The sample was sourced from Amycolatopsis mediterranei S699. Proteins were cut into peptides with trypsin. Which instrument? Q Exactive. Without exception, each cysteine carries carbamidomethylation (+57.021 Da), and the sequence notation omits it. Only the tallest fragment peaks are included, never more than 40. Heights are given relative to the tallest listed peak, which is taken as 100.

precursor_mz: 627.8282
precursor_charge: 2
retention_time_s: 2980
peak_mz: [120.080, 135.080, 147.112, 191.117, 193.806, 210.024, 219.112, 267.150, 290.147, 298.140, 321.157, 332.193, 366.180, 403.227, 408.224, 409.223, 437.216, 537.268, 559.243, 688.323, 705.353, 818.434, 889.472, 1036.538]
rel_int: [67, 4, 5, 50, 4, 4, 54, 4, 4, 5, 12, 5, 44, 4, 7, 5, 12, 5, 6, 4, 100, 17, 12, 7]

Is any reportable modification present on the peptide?
No, none.

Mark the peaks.
147.11 (y1); 408.22 (y3); 537.27 (y4); 705.35 (y6); 818.43 (y7); 889.47 (y8); 1036.54 (y9); 219.11 (b2); 366.18 (b3); 437.22 (b4); 688.32 (y6-NH3); 191.12 (a2); 409.22 (a4); 298.14 (int. PAE); 332.19 (int. FAL); 120.08 (imm(F))

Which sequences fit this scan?
AFFALPAENFK (99%)

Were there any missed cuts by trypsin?
No missed sites.

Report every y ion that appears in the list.
y1, y3, y4, y6, y7, y8 and y9.

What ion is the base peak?
The peak at m/z 705.353 comes from y6, that is, the last 6 residues (PAENFK), charge 1+.